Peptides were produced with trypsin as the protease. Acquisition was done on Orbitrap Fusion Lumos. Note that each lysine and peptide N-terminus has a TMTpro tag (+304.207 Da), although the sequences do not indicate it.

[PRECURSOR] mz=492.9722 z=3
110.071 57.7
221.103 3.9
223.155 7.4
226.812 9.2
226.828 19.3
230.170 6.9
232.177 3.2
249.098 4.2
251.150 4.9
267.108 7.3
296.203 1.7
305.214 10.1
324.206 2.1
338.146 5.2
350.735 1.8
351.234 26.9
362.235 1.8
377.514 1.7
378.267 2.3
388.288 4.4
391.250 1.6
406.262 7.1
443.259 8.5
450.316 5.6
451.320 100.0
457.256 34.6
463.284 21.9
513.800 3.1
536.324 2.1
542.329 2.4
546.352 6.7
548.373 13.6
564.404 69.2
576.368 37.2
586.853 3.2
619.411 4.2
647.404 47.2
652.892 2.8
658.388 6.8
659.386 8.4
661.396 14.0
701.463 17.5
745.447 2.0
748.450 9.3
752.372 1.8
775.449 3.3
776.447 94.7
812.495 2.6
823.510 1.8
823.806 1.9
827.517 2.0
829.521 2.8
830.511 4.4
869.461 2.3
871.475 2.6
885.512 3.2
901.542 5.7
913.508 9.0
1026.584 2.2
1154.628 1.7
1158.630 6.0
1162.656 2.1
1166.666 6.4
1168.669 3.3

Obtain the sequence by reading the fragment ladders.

Precursor m/z 492.9722 at 3+ works out to 1475.895 Da neutral mass.

From the C-terminus, the y series, with water plus one proton (19.018) as its origin:
y1 451.320: +432.302 = K(+304.21)
y2 564.404: +113.084 = L/I
y3 701.463: +137.059 = H
y4 830.511: +129.048 = E
y5 901.542: +71.031 = A
From the end of the y ladder to the whole peptide (MH+): 575.36 = a gap, not read here

Reading from the N-terminal end, the b series starts at a proton (1.007):
b1 406.262: +405.255 = T with the terminal +304.21
b2 463.284: +57.022 = G
b3 576.368: +113.084 = L/I
b4 647.404: +71.036 = A
b5 776.447: +129.043 = E
b6 913.508: +137.061 = H
b7 1026.584: +113.076 = L/I
Subtracting water and the last b ion from MH+: 432.31 = K(+304.21)

The matching peptide is TGIAEHIK; 1475.896 Da is its calculated mass. The ladders do not distinguish L from I.

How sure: secure, 99%
Assigned peaks: 110.071 imm. H; 223.155 int. HI-CO; 249.098 int. EH-H2O; 251.150 int. HI; 267.108 int. EH; 305.214 tag ion; 338.146 int. AEH; 351.234 y3++; 378.267 a1+; 406.262 b1+; 451.320 y1+; 457.256 b6++; 463.284 b2+; 513.800 b7++; 536.324 y7++; 548.373 a3+; 564.404 y2+; 576.368 b3+; 619.411 a4+; 647.404 b4+; 701.463 y3+; 748.450 a5+; 776.447 b5+; 812.495 y4-H2O+; 830.511 y4+; 885.512 a6+; 901.542 y5+; 913.508 b6+; 1026.584 b7+